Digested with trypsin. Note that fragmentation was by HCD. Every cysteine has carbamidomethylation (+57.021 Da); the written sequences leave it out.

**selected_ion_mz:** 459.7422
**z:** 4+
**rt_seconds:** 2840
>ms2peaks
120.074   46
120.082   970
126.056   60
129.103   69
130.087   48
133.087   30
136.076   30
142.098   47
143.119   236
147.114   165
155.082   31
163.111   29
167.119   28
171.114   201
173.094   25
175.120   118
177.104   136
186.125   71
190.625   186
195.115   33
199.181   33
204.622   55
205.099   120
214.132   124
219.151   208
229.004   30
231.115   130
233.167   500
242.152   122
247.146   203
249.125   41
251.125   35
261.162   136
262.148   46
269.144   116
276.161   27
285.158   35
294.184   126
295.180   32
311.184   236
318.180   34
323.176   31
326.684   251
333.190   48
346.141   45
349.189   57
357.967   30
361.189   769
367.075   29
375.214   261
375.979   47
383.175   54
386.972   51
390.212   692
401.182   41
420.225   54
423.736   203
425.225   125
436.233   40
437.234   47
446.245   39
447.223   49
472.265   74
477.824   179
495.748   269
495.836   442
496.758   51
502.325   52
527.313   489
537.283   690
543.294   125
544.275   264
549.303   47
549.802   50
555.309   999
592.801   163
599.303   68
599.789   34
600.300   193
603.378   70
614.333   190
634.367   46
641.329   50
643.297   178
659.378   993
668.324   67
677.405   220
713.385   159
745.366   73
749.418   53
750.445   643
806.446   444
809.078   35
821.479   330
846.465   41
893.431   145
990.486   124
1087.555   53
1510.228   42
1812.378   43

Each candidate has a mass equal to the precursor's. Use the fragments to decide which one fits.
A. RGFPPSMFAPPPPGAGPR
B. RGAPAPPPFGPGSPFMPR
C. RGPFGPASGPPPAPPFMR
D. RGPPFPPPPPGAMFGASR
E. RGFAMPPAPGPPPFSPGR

Select D (RGPPFPPPPPGAMFGASR). How many b and y ions does each candidate match? 4 for A, 3 for B, 3 for C, 26 for D and 2 for E.

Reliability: confident, 99%
Assigned peaks: 175.12 = y1; 262.15 = y2; 333.19 = y3; 390.21 = y4; 537.28 = y5; 269.14 = y5^2; 668.32 = y6; 893.43 = y9; 447.22 = y9^2; 990.49 = y10; 495.75 = y10^2; 1087.56 = y11; 544.28 = y11^2; 592.80 = y12^2; 641.33 = y13^2; 214.13 = b2; 311.18 = b3; 204.62 = b4^2; 555.31 = b5; 326.68 = b6^2; 749.42 = b7; 375.21 = b7^2; 846.47 = b8; 423.74 = b8^2; 472.27 = b9^2; 549.30 = b11^2; 527.31 = a5; 323.18 = internal-PPGA; 349.19 = internal-PPPG; 420.23 = internal-PPPGA; 446.25 = internal-PPPPG; 543.29 = internal-PPPPPG; 120.08 = F immonium; 549.80 = b11^2 13C